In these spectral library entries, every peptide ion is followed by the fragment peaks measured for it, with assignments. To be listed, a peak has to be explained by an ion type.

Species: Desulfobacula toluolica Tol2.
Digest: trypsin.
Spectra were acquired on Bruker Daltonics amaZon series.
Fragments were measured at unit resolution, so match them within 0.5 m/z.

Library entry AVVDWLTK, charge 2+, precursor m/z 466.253
142.85	203 <a2>
146.90	25 <y1>
170.83	336 <b2>
247.92	75 <y2>
269.86	53 <b3>
381.11	84 <y6²⁺>
385.20	24 <b4>
457.24	76 <p-H2O²⁺>
547.33	27 <y4>
571.24	13 <b5>
662.35	213 <y5>
684.27	75 <b6>
761.41	999 <y6>
785.29	23 <b7>
Reliability: 99%